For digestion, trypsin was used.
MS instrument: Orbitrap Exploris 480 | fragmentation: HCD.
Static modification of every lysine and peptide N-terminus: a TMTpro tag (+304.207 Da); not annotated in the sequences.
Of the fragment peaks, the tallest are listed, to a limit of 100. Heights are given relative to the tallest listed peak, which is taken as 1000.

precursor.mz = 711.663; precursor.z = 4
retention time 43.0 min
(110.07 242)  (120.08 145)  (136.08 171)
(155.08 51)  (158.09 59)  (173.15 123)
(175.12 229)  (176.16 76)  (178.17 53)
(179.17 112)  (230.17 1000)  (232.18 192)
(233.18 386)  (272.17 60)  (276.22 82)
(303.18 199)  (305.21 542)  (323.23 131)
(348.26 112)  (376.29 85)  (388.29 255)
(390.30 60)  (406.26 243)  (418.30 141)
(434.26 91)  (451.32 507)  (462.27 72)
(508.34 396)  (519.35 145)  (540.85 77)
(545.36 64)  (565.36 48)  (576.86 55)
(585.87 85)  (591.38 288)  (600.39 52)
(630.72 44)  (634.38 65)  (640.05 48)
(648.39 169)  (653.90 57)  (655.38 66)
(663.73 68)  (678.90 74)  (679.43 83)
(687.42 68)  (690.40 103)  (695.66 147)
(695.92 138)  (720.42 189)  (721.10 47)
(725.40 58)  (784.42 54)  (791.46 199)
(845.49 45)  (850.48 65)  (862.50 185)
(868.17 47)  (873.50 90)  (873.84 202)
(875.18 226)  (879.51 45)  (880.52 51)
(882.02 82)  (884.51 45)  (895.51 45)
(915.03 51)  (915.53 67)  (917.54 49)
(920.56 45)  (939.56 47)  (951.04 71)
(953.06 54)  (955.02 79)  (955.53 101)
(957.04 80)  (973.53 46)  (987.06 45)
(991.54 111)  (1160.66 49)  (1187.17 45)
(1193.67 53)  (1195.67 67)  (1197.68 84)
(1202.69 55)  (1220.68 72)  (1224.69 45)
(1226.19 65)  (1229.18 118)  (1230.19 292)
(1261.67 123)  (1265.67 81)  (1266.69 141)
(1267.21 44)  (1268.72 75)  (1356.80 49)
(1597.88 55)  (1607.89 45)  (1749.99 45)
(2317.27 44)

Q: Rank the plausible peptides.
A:
1) TIEKFEKEAAEM[Oxidation]GK - confident

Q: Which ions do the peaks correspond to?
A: cleaved tag = 305.21; y1 = 451.32; y2 = 508.34; y3-CH4SO = 591.38; b1 = 406.26; y5-CH4SO = 791.46; y4-CH4SO = 720.42; y6-CH4SO = 862.50; b3 = 648.39; precursor-CH4SO(4+) = 695.66; immonium F = 120.08; b2 = 519.35; precursor-CH4SO(4+)+i = 695.92; y7-CH4SO = 991.54; b4(2+) = 540.85; b6(2+) = 678.90; b10(3+) = 687.42; b9(3+) = 663.73; y3 = 655.38; y4 = 784.42; b6 = 1356.80; b8(3+) = 640.05

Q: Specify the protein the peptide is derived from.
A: Elongation factor 1-alpha 1 (EEF1A1, P68104), residues 38 to 51; the same sequence is also encoded elsewhere (other genes: 2).